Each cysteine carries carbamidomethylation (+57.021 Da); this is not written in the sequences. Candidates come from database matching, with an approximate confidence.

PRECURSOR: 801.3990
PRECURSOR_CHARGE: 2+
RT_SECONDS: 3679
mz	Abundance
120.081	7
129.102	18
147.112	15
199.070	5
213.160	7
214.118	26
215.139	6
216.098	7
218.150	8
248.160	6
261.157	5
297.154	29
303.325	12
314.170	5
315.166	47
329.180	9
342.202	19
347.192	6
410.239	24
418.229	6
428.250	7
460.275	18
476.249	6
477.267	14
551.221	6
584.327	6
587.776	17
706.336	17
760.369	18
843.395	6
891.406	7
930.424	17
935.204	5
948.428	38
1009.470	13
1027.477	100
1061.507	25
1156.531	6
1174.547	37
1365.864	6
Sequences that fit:
1) VNTLFPSHNDGTATK - 99%
Elemental formula: C69H108N20O24
Error: -0.7 ppm
Intensity explained: 70%
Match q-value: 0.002
Precursor neutral mass: 1600.783 Da
Labelled peaks: 120.081 is immonium F | 129.102 is y1-H2O | 147.112 is y1 | 214.118 is b2 | 215.139 is internal TL | 216.098 is internal NT | 248.160 is y2 | 261.157 is internal LF | 297.154 is b3-H2O | 315.166 is b3 | 329.180 is internal NTL | 410.239 is b4-H2O | 428.250 is b4 | 476.249 is internal NTLF | 477.267 is y5 | 551.221 is internal PSHND | 587.776 is y11^2 | 706.336 is y7 | 843.395 is y8 | 930.424 is y9 | 1009.470 is y10-H2O | 1027.477 is y10 | 1156.531 is y11-H2O | 1174.547 is y11

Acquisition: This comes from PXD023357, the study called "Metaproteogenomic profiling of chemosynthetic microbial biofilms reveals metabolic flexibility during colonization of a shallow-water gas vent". The sample: organism: microbial mat metagenome (Epsilon- and Gammaproteobacteria); material: filamentous microbial biofilm; setting: shallow-water marine gas vent, about 3 m depth; extract: total protein, Laemmli buffer and urea, in-gel trypsin digest; method: label-free nanoLC-MS/MS, C18, Q Exactive HF, data-dependent acquisition. Proteins were digested with trypsin.